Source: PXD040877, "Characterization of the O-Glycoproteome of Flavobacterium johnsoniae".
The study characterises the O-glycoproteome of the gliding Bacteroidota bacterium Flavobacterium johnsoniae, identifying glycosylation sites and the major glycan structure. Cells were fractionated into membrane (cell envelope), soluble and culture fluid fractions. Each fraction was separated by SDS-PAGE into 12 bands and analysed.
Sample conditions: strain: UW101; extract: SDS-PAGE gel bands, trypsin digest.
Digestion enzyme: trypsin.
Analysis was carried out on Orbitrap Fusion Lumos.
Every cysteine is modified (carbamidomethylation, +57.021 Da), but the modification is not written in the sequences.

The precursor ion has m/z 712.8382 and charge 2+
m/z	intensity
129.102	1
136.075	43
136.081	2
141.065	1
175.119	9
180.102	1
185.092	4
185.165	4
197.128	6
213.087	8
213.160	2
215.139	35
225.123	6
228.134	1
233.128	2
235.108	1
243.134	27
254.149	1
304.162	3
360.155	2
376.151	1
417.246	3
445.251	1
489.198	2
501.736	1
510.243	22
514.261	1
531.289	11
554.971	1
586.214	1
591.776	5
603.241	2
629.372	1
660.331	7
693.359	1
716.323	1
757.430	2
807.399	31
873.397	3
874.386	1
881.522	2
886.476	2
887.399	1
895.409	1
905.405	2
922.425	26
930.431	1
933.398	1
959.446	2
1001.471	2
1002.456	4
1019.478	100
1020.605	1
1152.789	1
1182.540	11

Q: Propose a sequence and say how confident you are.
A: {"ELYPDFENLER": 0.99}

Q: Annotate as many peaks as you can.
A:
  136.075 Imm-Y
  175.119 y1+
  185.092 internal PD-CO
  213.087 internal PD
  215.139 a2+
  225.123 b2-H2O+
  228.134 internal NL
  243.134 b2+
  304.162 y2+
  360.155 internal PDF
  376.151 internal YPD
  417.246 y3+
  489.198 internal PDFE
  510.243 y8++
  514.261 y4-NH3+
  531.289 y4+
  591.776 y9++
  603.241 internal PDFEN
  660.331 y5+
  716.323 internal PDFENL
  807.399 y6+
  905.405 y7-NH3+
  922.425 y7+
  1001.471 y8-H2O+
  1002.456 y8-NH3+
  1019.478 y8+
  1182.540 y9+
Another precursor seems to contribute: YDIM[Oxidation]EQALAQAR/2 at m/z 712.85, with y4+ 445.251, y6+ 629.372, y7+ 757.430, y8+ 886.476